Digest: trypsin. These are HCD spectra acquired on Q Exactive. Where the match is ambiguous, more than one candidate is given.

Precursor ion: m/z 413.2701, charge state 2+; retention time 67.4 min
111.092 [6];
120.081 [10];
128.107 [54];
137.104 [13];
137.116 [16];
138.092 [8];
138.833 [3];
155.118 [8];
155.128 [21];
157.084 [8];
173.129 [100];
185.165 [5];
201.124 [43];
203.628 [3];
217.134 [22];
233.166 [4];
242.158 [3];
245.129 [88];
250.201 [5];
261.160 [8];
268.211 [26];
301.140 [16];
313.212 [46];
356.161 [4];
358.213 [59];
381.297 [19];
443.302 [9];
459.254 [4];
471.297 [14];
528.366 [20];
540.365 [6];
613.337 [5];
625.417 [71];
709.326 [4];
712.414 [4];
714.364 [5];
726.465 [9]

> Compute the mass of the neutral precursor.
824.526 Da, where the mass equals 2 times (m/z − 1.00728).

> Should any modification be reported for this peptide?
Yes, the peptide has a heavy SILAC label on K7.

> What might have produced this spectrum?
1) VTPFILK[Label:13C(6)15N(2)] (near certain)

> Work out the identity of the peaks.
120.081 imm F | 137.116 y1-H2O | 155.128 y1 | 173.129 a2 | 201.124 b2 | 217.134 int. PF-CO | 233.166 int. FI-CO | 245.129 int. PF | 250.201 y2-H2O | 261.160 int. FI | 268.211 y2 | 313.212 y5++ | 358.213 int. PFI | 381.297 y3 | 471.297 int. PFIL | 528.366 y4 | 625.417 y5 | 726.465 y6

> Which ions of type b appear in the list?
b2.

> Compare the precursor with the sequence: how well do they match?
The m/z calculates to 413.2698, so the error is +0.6 ppm.

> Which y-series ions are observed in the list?
y1, y2, y3, y4, y5 and y6.

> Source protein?
Mitochondrial import receptor subunit TOM5 homolog (TOMM5, Q8N4H5), residues 40 to 46.